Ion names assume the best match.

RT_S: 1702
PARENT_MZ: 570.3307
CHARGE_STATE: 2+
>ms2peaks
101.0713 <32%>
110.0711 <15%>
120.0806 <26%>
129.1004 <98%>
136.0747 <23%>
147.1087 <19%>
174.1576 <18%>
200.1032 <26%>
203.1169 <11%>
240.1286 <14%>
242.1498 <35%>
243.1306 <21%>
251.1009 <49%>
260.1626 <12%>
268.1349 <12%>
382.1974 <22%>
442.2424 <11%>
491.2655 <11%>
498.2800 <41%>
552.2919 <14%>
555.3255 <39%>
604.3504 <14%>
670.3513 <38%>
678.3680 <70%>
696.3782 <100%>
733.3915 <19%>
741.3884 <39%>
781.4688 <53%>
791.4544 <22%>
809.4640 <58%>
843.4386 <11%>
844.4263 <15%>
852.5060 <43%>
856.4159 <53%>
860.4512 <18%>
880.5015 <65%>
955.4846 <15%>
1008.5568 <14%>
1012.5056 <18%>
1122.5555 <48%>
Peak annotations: 260.1626 = y2 +QI, 498.2800 = b6, 696.3782 = b8 +PT, 809.4640 = b9 +I, 880.5015 = b10 +A, 1008.5568 = b11 +Q, 242.1498 = y2-H2O, 243.1306 = y2-NH3, 678.3680 = b8-H2O, 791.4544 = b9-H2O, 781.4688 = a9, 852.5060 = a10, 101.0713 = imm. Q
Leading candidate: RGGVGAPTIAQI
Match probability: 90%
PTMs: none
Theoretical neutral mass: 1138.6459 Da
Mass error: +0.9 ppm
Neutral mass: 1138.647 Da

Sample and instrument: The peptides result from digestion with trypsin.